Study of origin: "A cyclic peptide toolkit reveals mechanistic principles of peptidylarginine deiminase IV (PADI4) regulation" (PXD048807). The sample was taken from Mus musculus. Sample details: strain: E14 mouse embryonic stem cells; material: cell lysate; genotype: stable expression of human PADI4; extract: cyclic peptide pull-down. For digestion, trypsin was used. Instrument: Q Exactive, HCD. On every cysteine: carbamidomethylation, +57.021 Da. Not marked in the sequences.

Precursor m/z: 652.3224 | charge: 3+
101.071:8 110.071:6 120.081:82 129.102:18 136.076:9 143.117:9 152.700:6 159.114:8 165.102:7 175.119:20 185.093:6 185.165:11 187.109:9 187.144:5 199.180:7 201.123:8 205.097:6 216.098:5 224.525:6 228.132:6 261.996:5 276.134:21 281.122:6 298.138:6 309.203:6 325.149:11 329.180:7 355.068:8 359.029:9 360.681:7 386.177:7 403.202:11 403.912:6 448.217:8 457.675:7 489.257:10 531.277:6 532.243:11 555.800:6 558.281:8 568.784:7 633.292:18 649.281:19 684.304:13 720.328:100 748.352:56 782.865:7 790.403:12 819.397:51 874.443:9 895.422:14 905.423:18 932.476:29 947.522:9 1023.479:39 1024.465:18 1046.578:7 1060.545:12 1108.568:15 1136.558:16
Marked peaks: immonium Q = 101.071, immonium F = 120.081, int(VS-CO) = 159.114, y1 = 175.119, int(VS) = 187.109, int(QF) = 276.134, b5²⁺ = 325.149, y3-NH3 = 386.177, y3 = 403.202, b7²⁺ = 448.217, b4 = 489.257, y4 = 532.243, b9²⁺ = 568.784, y5 = 633.292, b5 = 649.281, y6 = 720.328, b6 = 748.352, y7 = 819.397, b7 = 895.422, y8 = 932.476, b8 = 1023.479, y9 = 1060.545, a9 = 1108.568, b9 = 1136.558
Candidate: RGQFCVFQLVSTENNR, 99%
Theoretical neutral mass: 1953.9479 Da; Error: -1.3 ppm; Share of listed intensity explained: 67%; Backbone bonds with an ion: 11 of 15; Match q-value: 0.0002; Protein: Nuclear pore complex protein Nup160 (Nup160, Q9Z0W3); Location: 331-346; Organism: Mus musculus